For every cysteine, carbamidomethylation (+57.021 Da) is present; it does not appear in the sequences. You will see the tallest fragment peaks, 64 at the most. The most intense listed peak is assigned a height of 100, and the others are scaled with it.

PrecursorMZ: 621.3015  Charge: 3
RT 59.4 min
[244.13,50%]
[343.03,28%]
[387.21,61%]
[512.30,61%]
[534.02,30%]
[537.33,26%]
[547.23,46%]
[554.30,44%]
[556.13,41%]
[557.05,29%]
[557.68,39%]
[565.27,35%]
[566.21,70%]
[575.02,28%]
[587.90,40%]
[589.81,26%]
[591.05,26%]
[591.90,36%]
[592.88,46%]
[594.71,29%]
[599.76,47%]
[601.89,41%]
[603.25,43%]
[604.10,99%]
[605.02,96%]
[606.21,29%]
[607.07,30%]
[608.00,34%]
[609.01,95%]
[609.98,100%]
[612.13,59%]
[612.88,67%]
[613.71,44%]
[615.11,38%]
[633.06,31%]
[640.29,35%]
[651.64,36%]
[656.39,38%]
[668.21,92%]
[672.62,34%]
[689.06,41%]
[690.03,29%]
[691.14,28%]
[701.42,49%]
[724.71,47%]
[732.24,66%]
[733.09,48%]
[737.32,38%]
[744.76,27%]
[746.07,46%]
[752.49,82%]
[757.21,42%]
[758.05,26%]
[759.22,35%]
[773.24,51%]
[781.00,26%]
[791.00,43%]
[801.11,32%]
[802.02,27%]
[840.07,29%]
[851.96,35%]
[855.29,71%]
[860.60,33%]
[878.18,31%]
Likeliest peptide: AADLYVVGYADTYTDPK, almost certain, 99%
Mods: none | Formula: C85H124N18O29 | Calculated mass: 1860.8782 Da | Error: +2.4 ppm | Observed mass: 1860.883 Da | Order not fixed by the main ion series: D3-V7, Y9-A10, D11-T14, P16-K17
Marked peaks: b14++ (752.49) | y10++ (566.21) | b7 (732.24) | b10++ (512.30) | y2 (244.13) | y15++ (860.60) | y9++ (537.33)

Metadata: Protease: trypsin. These are CID spectra. Low-resolution MS/MS; allow 0.5 m/z on fragment masses.